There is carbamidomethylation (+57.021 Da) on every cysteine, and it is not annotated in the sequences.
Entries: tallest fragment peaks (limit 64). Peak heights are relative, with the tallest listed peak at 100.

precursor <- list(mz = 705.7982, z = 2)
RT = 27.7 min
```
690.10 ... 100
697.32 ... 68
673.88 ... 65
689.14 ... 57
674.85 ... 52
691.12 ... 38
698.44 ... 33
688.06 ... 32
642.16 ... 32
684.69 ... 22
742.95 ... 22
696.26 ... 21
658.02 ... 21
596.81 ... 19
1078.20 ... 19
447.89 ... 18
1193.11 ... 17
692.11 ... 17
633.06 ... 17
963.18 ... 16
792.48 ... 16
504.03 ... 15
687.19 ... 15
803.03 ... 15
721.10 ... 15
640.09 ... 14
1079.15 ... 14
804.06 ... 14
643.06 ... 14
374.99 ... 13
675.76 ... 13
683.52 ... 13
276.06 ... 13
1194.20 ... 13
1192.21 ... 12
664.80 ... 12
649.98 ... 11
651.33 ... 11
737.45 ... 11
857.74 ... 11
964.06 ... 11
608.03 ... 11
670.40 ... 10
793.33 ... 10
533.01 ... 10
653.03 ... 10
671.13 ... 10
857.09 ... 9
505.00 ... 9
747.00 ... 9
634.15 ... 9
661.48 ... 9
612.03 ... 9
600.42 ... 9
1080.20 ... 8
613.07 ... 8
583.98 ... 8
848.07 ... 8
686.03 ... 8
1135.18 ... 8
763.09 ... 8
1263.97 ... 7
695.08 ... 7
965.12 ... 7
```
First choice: M[Oxidation]ANDCIGEEVEK
Chance of being right: 99%
Lower-ranked matches: n/a
Modifications: oxidation on M1 | Chemical formula: C55H91N15O24S2 | Theoretical neutral mass: 1409.5803 Da | Mass error: +1.1 ppm | Matched intensity: 30% | Cleavages seen: 9 of 11 | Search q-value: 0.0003 | Order not fixed by the main ion series: M1-A2, E11-K12
Interpreted peaks: 276.06 = y2 | 374.99 = y3 | 447.89 = b4 | 504.03 = y4 | 596.81 = y10²⁺ | 608.03 = b5 | 633.06 = y5 | 634.15 = y5 isotope | 690.10 = y6 | 691.12 = y6 isotope | 721.10 = b6 | 963.18 = y8 | 964.06 = y8 isotope | 1078.20 = y9 | 1079.15 = y9 isotope | 1135.18 = b10 | 1192.21 = y10

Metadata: Untargeted LC-MS runs of samples labelled Opuntia (prickly pear cactus), in two groups coded E and EndoR that were acquired on different occasions. Proteins were digested with trypsin. Ions fragmented via CID. Fragment tolerance: 0.5 m/z.